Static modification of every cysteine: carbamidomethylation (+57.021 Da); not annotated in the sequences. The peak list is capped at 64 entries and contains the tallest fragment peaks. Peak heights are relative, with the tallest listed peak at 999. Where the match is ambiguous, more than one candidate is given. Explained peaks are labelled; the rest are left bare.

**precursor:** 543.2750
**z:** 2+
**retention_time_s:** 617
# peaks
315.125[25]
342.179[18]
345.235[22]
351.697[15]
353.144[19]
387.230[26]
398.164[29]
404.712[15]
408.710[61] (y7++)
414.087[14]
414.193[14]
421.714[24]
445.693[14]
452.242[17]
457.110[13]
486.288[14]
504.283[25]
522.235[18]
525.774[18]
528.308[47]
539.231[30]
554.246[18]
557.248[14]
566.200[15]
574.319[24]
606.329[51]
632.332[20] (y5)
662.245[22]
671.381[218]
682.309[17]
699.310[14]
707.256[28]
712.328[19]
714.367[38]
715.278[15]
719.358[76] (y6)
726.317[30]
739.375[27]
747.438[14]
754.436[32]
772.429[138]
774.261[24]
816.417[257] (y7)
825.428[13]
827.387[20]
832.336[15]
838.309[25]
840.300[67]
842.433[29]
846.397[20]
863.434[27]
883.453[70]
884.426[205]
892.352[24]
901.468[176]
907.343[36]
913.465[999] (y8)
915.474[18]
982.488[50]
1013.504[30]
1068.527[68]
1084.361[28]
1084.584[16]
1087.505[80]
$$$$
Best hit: ATPPSQESLR
How sure: 0.99
Not ruled out: none
Calculated mass: 1084.5513 Da
Precursor mass error: -14.6 ppm
Explained intensity: 39%
Cleavages seen: 4 of 9
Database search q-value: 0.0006
Organism: Periconia digitata
Measured neutral mass: 1084.535 Da
Apparently also in the isolation window: LEQADPAVNK [z=2] - 528.308: y5 | 557.248: b5 | 714.367: y7 | 842.433: y8

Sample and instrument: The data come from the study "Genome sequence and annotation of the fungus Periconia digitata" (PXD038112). Sample origin: Periconia digitata. Proteins were digested with trypsin. The instrument used was timsTOF Pro.